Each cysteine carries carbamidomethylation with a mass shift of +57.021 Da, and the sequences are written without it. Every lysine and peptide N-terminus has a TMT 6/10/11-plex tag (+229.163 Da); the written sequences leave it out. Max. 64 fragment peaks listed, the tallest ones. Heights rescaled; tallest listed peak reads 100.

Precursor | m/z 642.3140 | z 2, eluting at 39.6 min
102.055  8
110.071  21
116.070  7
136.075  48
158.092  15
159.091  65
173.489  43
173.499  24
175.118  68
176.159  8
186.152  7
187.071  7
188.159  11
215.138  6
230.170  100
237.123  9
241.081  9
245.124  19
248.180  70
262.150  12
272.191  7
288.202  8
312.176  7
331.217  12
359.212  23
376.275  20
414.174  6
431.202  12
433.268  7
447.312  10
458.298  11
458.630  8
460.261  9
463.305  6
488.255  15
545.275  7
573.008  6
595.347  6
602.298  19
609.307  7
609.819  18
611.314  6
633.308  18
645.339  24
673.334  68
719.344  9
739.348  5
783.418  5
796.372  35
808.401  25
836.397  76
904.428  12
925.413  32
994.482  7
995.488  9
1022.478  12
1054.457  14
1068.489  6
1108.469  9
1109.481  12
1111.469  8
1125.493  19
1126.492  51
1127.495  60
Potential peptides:
1) EEGGAYWSR (0.99)
PTMs: only the fixed ones
Chemical formula: C54[13C]4H83N14[15N]O18
Calculated monoisotopic mass: 1282.6145 Da
Precursor error: -0.8 ppm
Intensity explained: 58%
Bond coverage: 8 of 8
Precursor neutral mass: 1282.613 Da
Residues whose order the peaks leave open: none
Identified fragments: 175.118 = y(1), 262.150 = y(2), 739.348 = y(6), 796.372 = y(7), 925.413 = y(8), 359.212 = b(1), 488.255 = b(2), 545.275 = b(3), 602.298 = b(4), 673.334 = b(5), 836.397 = b(6), 1022.478 = b(7), 158.092 = y(1)-NH3, 245.124 = y(2)-NH3, 431.202 = y(3)-NH3, 331.217 = a(1), 460.261 = a(2), 645.339 = a(5), 808.401 = a(6), 994.482 = a(7), 633.308 = parent-H2O++, 187.071 = internal EG, 102.055 = E immonium, 136.075 = Y immonium, 159.091 = W immonium, 230.170 = whole tag, 995.488 = a(7) isotope

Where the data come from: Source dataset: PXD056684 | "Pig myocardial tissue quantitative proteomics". The sample was obtained from Sus scrofa domesticus. The study asks how low cumulative doses of doxorubicin affect the myocardium of pigs with pre-existing left ventricular pressure overload from aortic banding. Sixteen pigs were split into control, doxorubicin, banding and banding plus doxorubicin groups, and the heart tissue was analysed by TMT10plex quantitative proteomics, with groups mixed within each multiplex run. Myocardial proteins were digested with trypsin on 30K filters and labelled with TMT10plex. Peptides were separated on a 50 cm C18 nano-column with a 300 min gradient and analysed on an Orbitrap Fusion by DDA with HCD fragmentation. Sample details: strain: Large White; material: myocardial tissue. Proteins were proteolysed with trypsin. Instrument: Orbitrap Fusion; fragmentation: HCD.